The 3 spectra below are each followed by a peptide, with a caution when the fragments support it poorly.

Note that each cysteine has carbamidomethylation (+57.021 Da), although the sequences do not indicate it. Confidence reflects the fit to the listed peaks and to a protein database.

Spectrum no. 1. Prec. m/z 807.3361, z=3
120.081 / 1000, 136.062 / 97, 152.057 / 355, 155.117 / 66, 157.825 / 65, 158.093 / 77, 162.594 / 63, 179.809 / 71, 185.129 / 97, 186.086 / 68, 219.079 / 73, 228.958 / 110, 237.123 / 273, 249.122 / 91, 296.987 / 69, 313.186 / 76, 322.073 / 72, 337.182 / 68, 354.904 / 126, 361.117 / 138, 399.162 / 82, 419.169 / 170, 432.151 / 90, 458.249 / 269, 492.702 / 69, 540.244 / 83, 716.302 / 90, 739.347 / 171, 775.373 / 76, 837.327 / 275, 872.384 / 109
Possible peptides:
1) IAQVS(ph)PGPRDS(ph)PAFPDS(ph)PWR	0.85
2) other	0.15
Calculated monoisotopic mass: 2418.9800 Da | Bond coverage: 5 of 19 | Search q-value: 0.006 | Stretches of unproven order: I1-A2, V4-A13, P15-S17, P18-R20
Fragment annotation:
| m/z | ion |
|---|---|
| 120.081 | imm(F) |
| 158.093 | y1-NH3+ |
| 185.129 | b2+ |
| 313.186 | b3+ |
| 419.169 | y6++ |
| 458.249 | y3+ |
| 492.702 | y7++ |
| 716.302 | b7-NH3+ |
| 739.347 | y6-H3PO4+ |
| 837.327 | y6+ |
| 872.384 | y15-H3PO4++ |

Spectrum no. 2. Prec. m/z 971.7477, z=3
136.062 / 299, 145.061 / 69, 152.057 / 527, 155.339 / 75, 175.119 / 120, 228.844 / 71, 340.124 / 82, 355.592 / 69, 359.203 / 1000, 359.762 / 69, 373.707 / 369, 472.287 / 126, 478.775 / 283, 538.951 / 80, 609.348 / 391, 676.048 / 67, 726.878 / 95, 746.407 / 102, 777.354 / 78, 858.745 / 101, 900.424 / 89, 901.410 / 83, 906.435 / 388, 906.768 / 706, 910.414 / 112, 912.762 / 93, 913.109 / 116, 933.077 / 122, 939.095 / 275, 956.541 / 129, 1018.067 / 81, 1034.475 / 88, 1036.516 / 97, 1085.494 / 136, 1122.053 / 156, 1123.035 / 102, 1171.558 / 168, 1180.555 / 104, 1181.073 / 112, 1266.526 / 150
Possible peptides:
1) SGSGS(ph)VGN(deam)GSSRY(ph)SPSQNSPIHHIPSR	0.60
2) other	0.40
Fragment annotation:
| m/z | ion |
|---|---|
| 145.061 | b2+ |
| 175.119 | y1+ |
| 359.203 | y3+ |
| 373.707 | y6++ |
| 472.287 | y4+ |
| 478.775 | y8++ |
| 609.348 | y5+ |
| 726.878 | y13-NH3++ |
| 746.407 | y6+ |
| 900.424 | y15++ |
| 939.095 | parent-H3PO4+++ |
| 956.541 | y8+ |
| 1085.494 | y19-NH3++ |

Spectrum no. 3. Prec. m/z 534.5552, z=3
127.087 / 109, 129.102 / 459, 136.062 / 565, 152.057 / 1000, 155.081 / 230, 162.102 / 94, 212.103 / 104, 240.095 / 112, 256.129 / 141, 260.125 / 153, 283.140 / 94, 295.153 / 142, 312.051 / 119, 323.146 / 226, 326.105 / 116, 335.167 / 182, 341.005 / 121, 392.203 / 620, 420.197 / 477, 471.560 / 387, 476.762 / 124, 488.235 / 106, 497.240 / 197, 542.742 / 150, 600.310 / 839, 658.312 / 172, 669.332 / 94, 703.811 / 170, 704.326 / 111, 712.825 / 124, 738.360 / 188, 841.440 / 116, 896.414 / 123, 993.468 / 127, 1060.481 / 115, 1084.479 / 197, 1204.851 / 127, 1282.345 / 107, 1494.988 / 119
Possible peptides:
1) PGGAHPGTCS(ph)PSRPGS	0.95
Calculated monoisotopic mass: 1600.6454 Da | Bond coverage: 6 of 15 | Stretches of unproven order: P1-G2, P6-S10, P11-R13, P14-S16
Fragment annotation:
| m/z | ion |
|---|---|
| 127.087 | a2+ |
| 155.081 | b2+ |
| 212.103 | b3+ |
| 256.129 | internal PGT |
| 260.125 | y3+ |
| 283.140 | b4+ |
| 323.146 | internal GGAH |
| 335.167 | y7-H3PO4++ |
| 392.203 | a5+ |
| 420.197 | b5+ |
| 542.742 | y11-H3PO4++ |
| 600.310 | y6+ |
| 669.332 | y7-H3PO4+ |
| 703.811 | y15-H3PO4++ |
| 1084.479 | y11-H3PO4+ |

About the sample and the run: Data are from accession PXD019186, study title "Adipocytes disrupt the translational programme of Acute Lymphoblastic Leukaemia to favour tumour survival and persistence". Sample: Homo sapiens. Conditions of this sample: strain: Nalm-6; material: leukaemia cells isolated from co-culture; health: acute lymphoblastic leukaemia; medium: RPMI 1640 with 10% FBS; extract: phosphopeptides (TiO2 enrichment). Digestion of the proteins employed trypsin. Spectra were recorded on Q Exactive using HCD fragmentation.